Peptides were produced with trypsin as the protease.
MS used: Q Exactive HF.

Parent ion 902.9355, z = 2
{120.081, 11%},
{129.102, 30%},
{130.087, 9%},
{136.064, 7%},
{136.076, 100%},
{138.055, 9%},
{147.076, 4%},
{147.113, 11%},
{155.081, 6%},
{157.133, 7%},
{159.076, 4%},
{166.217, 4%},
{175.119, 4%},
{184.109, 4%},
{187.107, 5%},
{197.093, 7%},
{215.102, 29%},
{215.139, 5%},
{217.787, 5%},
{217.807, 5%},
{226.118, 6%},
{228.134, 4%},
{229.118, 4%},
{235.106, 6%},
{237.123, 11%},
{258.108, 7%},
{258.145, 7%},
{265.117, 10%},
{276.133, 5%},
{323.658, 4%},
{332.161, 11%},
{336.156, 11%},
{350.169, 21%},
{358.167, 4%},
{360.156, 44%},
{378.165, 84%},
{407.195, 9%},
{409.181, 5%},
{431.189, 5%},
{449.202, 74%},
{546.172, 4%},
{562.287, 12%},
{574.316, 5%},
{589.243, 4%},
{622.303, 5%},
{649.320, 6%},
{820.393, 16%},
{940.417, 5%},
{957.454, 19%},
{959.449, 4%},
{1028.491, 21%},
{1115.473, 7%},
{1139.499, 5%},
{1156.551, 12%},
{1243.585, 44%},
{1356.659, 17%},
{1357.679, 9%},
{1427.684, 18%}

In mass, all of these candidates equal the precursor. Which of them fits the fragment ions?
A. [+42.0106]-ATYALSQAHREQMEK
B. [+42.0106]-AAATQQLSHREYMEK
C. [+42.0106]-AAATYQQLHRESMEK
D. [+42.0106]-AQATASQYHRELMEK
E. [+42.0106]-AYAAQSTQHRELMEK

A; [+42.0106]-ATYALSQAHREQMEK. Matched fragment ions of the b and y series: 13 for A, 2 for B, 2 for C, 4 for D and 4 for E.

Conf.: 0.99
Fragment annotation: y1 +K at 147.113 | y3 +ME at 407.195 | y6 +REQ at 820.393 | y7 +H at 957.454 | y8 +A at 1028.491 | y9 +Q at 1156.551 | y10 +S at 1243.585 | y11 +L at 1356.659 | b2 +[+42.0106]-AT at 215.102 | b3 +Y at 378.165 | b4 +A at 449.202 | b5 +L at 562.287 | b6 +S at 649.320 | y1-18 at 129.102 | y1-17 at 130.087 | y2-18 at 258.145 | b2-18 at 197.093 | b3-18 at 360.156 | b4-18 at 431.189 | a2 at 187.107 | a3 at 350.169 | internal-YA at 235.106 | internal-TY-28 at 237.123 | internal-EQ at 258.108 | internal-TY at 265.117 | internal-TYA at 336.156 | imm. Y at 136.076